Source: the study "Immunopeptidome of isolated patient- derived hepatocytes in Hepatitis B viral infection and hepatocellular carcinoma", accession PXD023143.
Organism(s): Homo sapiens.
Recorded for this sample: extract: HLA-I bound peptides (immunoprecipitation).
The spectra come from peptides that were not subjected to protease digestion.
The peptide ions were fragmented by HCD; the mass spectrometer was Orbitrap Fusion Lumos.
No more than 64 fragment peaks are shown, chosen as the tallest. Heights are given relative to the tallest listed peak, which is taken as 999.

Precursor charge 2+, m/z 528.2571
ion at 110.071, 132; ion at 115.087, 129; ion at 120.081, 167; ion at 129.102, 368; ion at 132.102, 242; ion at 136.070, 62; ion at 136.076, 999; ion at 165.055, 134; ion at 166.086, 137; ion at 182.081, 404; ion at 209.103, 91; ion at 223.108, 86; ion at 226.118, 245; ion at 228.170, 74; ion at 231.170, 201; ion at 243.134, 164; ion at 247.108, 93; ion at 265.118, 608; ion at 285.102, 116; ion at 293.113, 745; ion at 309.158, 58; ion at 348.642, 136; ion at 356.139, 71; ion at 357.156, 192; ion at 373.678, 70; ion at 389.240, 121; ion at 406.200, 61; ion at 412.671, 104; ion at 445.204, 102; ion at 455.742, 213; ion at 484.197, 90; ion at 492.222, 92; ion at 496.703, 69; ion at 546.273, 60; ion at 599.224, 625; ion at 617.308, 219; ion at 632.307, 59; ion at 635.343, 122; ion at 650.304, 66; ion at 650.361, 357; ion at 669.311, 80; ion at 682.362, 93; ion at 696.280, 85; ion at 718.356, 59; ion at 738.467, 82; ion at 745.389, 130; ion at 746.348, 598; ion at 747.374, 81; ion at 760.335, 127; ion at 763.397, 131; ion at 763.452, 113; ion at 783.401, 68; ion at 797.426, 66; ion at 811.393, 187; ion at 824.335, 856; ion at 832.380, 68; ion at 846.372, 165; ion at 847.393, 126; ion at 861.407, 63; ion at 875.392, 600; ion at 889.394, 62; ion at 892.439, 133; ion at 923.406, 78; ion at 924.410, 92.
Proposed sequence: YEQM(ox)VKEL
Match probability: 99%
Elemental formula: C46H74N10O16S | Mass error: -0.8 ppm | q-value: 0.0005 | Source protein: NF-kappa-B inhibitor alpha (NFKBIA, P25963) | Protein positions: 42-49 | Residues whose order the peaks leave open: M4-V5, K6-E7
Assigned peaks: 132.10 y1, 136.08 imm. Y, 243.13 y2-H2O, 265.12 a2, 293.11 b2, 389.24 y3, 635.34 y5, 745.39 y6-H2O, 763.40 y6, 892.44 y7, 924.41 b7
Probable second peptide in the scan: M(ox)HAQDPQVL/2 at m/z 527.75, with 231.17 y2, 285.10 b2, 356.14 b3, 484.20 b4, 599.22 b5, 696.28 b6, 824.34 b7, 923.41 b8